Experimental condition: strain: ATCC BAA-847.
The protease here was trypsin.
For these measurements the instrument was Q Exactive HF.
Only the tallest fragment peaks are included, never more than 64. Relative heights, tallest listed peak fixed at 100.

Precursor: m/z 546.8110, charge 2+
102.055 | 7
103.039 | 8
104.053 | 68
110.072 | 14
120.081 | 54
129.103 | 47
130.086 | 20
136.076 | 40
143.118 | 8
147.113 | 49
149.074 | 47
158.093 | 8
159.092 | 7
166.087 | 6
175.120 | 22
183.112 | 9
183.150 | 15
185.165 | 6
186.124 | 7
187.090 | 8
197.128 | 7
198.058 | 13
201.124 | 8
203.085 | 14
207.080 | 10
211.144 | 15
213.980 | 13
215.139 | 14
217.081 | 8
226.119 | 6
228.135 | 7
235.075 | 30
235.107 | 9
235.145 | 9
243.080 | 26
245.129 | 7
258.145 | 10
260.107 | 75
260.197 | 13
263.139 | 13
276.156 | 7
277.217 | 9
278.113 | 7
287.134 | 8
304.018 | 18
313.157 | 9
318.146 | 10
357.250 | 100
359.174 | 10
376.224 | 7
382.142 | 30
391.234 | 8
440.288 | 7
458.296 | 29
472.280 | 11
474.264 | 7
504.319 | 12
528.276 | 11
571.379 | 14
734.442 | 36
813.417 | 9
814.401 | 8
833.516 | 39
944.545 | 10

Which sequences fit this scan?
MQVYLTPLK
Confidence: 0.99

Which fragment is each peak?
{"immonium M": 104.053, "y1-H2O": 129.103, "y1-NH3": 130.086, "immonium Y": 136.076, "y1": 147.113, "internal-PL-CO": 183.150, "internal-LT-H2O": 197.128, "internal-PL": 211.144, "internal-LT": 215.139, "internal-QV": 228.135, "internal-VY-CO": 235.145, "b2-NH3": 243.080, "b2": 260.107, "y2": 260.197, "internal-VY": 263.139, "y3": 357.250, "b3": 359.174, "internal-VYL": 376.224, "y4-H2O": 440.288, "y4": 458.296, "y8-H2O²⁺": 472.280, "y5": 571.379, "y6": 734.442, "y7": 833.516, "y8-NH3": 944.545}

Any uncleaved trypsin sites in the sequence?
No missed sites.

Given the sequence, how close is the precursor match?
The m/z calculates to 546.8097, so the error is +2.3 ppm.

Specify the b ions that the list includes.
b2 and b3.